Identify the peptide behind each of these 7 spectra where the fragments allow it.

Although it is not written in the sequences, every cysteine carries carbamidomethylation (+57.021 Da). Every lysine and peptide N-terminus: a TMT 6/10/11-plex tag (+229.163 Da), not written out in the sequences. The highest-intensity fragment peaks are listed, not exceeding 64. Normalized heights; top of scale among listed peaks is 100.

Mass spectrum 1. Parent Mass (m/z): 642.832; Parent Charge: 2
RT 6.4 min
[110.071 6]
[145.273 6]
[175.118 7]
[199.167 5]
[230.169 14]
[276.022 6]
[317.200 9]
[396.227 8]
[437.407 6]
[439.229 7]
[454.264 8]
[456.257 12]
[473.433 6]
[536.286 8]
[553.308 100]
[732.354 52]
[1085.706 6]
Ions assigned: 553.308 y5, 732.354 b4, 230.169 whole tag, 456.257 y4, 317.200 b1, 454.264 b2, 536.286 y5-NH3, 175.118 y1, 439.229 y4-NH3, 110.071 immonium H
Proposed peptide: SHYDPPPSR (confidence 85%)

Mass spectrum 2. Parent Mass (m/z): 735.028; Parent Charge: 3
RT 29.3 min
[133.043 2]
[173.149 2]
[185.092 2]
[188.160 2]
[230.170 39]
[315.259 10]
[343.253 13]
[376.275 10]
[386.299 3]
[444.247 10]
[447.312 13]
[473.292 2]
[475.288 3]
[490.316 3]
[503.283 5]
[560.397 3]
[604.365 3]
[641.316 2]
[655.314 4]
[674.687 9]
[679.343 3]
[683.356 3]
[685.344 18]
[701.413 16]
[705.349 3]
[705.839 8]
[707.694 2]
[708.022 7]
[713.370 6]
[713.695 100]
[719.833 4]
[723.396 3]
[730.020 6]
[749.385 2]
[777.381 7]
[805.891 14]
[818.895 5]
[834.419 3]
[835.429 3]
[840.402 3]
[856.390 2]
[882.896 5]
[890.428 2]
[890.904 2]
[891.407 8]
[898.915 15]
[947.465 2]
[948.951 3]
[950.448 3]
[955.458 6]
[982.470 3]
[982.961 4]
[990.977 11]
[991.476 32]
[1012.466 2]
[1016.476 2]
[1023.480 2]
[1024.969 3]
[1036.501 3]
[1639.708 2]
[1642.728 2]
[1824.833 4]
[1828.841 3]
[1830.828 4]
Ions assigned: 713.695 parent-CH4SO 3+, 230.170 whole tag, 991.476 b7-NH3, 376.275 y1, 719.833 y10 2+, 655.314 y9 2+, 982.470 y6
Proposed peptide: SYGIDENGRDENTM(ox)K (confidence 40%); SFDYHQFVDETNDK (confidence 5%)

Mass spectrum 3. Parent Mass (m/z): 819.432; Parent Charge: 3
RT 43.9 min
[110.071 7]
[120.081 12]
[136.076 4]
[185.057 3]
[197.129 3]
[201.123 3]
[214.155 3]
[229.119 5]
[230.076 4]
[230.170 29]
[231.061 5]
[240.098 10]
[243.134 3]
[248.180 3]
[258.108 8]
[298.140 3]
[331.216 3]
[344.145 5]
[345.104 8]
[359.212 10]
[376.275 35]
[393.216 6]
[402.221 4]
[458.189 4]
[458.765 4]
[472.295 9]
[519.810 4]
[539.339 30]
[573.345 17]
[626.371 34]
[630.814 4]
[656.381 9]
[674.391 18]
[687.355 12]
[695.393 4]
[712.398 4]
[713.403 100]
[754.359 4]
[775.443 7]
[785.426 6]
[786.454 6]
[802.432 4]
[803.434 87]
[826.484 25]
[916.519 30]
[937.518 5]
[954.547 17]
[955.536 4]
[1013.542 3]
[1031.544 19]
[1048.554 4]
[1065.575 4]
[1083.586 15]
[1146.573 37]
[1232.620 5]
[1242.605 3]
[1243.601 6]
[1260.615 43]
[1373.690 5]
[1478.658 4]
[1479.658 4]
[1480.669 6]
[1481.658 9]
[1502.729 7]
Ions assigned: none
Proposed peptide: unknown

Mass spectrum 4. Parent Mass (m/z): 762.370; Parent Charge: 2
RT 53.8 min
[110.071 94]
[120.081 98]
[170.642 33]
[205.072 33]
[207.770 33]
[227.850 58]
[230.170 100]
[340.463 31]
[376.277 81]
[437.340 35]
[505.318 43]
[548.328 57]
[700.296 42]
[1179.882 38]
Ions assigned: none
Proposed peptide: unassigned

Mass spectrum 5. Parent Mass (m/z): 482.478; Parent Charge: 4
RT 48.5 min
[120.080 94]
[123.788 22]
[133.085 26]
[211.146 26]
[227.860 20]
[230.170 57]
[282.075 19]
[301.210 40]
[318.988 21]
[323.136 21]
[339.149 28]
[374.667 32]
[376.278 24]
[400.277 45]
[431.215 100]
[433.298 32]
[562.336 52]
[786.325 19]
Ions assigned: none
Proposed peptide: unassigned

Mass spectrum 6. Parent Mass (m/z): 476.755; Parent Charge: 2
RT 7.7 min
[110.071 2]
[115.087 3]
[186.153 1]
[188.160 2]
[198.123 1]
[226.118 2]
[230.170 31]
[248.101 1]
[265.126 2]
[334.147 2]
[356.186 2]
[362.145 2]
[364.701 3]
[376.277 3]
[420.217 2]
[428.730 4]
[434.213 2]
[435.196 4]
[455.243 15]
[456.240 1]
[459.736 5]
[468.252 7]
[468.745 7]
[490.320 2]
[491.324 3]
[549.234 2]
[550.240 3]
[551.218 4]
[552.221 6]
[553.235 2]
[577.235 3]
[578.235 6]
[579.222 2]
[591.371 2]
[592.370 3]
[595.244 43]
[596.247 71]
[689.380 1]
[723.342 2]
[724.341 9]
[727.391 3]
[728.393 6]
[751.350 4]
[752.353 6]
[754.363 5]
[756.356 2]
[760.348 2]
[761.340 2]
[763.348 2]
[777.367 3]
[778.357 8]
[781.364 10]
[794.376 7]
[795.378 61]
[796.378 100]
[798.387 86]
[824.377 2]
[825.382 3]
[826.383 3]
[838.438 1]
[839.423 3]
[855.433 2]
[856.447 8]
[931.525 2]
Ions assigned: none
Proposed peptide: no confident match

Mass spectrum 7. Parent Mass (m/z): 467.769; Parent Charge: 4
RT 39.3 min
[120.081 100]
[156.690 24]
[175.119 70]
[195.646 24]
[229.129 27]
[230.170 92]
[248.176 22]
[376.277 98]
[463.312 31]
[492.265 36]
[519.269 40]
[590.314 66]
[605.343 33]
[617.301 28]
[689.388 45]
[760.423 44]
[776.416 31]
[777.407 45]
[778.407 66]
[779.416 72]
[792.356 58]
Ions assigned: none
Proposed peptide: unknown

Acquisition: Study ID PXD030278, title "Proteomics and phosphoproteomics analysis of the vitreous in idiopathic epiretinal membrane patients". Biological source: Homo sapiens. Experimental condition: material: vitreous humor. Peptides were generated by digestion with trypsin. Instrument used: Orbitrap Exploris 480. Fragmentation used: HCD.